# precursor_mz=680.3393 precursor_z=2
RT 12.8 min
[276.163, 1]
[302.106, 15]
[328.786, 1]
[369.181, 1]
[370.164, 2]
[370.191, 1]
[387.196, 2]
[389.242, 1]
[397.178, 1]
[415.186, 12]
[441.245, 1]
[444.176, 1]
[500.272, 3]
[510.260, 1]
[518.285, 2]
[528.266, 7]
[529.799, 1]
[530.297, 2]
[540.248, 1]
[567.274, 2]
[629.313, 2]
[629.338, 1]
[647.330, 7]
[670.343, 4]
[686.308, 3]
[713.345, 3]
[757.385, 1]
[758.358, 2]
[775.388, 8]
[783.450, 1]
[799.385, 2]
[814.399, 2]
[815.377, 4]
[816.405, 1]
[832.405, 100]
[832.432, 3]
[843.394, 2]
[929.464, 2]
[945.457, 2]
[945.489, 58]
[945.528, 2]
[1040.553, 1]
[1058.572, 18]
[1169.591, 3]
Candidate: DGELLGQEEIEK
Confidence: 99%
PTMs: none
Chemical formula: C57H94N14O24
Precursor mass error: +5.5 ppm
Precursor neutral mass: 1358.664 Da
Peak labels: 832.405 (y7), 945.489 (y8), 1058.572 (y9), 415.186 (b4), 775.388 (y6), 647.330 (y5), 528.266 (b5), 815.377 (y7-NH3), 1169.591 (y10-H2O), 500.272 (y4-H2O), 713.345 (b7), 758.358 (y6-NH3), 814.399 (y7-H2O), 518.285 (y4), 567.274 (b6-H2O), 629.313 (y5-H2O), 397.178 (b4-H2O), 444.176 (int GQEE), 1040.553 (y9-H2O), 529.799 (y9++), 510.260 (b5-H2O), 389.242 (y3), 757.385 (y6-H2O)

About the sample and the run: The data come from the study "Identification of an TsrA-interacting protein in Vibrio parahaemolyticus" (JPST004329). The study asks how the small protein TsrA represses the type III secretion system 2 regulator VtrB in Vibrio parahaemolyticus. His-tagged TsrA on Ni-NTA beads was incubated with bacterial lysate, and a co-purifying band of about 17 kDa was cut from an SDS-PAGE gel and identified by LC-MS/MS. Conditions of this sample: organism: Vibrio parahaemolyticus; strain: RIMD2210633. The digesting enzyme was trypsin.